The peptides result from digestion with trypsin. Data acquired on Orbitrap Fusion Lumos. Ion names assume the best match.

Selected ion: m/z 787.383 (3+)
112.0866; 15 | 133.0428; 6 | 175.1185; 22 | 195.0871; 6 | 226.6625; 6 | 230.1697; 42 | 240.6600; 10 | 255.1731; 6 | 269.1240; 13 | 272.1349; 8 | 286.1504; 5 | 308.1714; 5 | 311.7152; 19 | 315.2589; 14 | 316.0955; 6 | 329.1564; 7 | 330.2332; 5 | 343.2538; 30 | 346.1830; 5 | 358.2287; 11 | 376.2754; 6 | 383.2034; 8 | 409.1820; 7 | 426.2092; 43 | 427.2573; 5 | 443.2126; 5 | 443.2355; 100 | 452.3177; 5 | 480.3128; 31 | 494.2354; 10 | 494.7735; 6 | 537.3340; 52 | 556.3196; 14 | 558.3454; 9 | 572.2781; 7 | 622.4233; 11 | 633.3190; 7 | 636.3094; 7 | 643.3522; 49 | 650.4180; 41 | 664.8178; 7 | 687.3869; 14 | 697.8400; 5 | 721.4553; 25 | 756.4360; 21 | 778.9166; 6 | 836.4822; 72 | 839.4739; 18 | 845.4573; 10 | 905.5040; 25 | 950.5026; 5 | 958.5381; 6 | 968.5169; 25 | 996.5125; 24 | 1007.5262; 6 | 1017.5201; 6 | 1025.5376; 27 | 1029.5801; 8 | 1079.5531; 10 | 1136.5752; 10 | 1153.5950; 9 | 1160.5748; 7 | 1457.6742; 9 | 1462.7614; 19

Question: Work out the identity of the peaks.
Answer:
* 175.12 = y1
* 346.18 = y3
* 443.24 = y4
* 556.32 = y5
* 643.35 = y6
* 756.44 = y7
* 343.25 = b1
* 480.31 = b2
* 240.66 = b2 2+
* 537.33 = b3
* 650.42 = b4
* 721.46 = b5
* 836.48 = b6
* 996.51 = b7
* 572.28 = b8 2+
* 636.31 = b9 2+
* 664.82 = b10 2+
* 1457.67 = b11
* 272.13 = y2-NH3
* 329.16 = y3-NH3
* 426.21 = y4-NH3
* 839.47 = y8-CH4SO
* 1025.54 = y10-CH4SO
* 1153.60 = y11-CH4SO
* 1079.55 = b8-CH4SO
* 315.26 = a1
* 452.32 = a2
* 622.42 = a4
* 968.52 = a7
* 195.09 = int. HG
* 269.12 = int. PGN
* 308.17 = int. HGL
* 112.09 = Imm-R-NH3
* 133.04 = Imm-C(cam)
* 230.17 = tag ion

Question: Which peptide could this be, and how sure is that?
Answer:
1. [TMT6plex]-IHGLADC[Carbamidomethyl]M[Oxidation]QGEM[Oxidation]ISLPGNR 99%